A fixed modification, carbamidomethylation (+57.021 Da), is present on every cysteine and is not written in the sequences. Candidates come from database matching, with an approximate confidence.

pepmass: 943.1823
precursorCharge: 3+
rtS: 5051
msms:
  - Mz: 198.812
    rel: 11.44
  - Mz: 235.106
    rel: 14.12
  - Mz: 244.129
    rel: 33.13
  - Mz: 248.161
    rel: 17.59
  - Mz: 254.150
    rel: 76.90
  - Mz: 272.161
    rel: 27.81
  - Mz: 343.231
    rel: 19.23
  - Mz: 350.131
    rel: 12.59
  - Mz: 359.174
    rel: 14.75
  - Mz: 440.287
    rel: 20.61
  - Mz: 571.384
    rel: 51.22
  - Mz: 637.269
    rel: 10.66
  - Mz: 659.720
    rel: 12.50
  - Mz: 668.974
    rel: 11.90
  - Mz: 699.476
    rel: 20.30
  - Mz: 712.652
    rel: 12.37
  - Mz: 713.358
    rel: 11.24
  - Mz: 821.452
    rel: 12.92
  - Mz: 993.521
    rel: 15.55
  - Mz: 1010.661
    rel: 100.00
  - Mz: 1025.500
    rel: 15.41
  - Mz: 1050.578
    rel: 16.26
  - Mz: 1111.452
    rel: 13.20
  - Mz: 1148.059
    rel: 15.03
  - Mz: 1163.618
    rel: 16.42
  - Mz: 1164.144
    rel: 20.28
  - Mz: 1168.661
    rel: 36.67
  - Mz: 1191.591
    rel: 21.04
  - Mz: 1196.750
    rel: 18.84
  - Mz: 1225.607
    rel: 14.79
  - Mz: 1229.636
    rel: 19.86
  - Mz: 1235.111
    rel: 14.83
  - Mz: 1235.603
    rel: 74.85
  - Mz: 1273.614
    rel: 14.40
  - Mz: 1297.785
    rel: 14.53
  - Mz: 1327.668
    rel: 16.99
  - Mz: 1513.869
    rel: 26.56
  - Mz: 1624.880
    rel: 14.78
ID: GTIVMNLLSDAAQSETWPTLKPLITK
Reliability: 90%
Modifications: none
Precursor mass error: +1.8 ppm
Share of listed intensity explained: 52%
Bonds covered: 11 of 25
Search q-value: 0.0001
Protein's organism: Aspergillus brasiliensis
Observed mass: 2826.525 Da
Residues the ladder does not order: G1-I3, V4-M5, N6-L8, S9-A12, S14-E15, P18-L20, P22-I24, T25-K26
Fragment ions: 248.16 (y2), 571.38 (y5), 699.48 (y6), 1010.66 (y9), 1196.75 (y10), 1297.79 (y11), 1513.87 (y13), 821.45 (y14++), 993.52 (y18++), 1163.62 (y21++), 272.16 (b3), 343.23 (y3-H2O), 1624.88 (y14-NH3), 254.15 (b3-H2O), 359.17 (MNL internal), 440.29 (PTLK internal)

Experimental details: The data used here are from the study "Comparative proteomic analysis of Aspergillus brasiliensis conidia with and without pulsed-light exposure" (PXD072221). Sample: Aspergillus brasiliensis CBS 101740. The protease here was trypsin. The measurements were made on Q Exactive HF.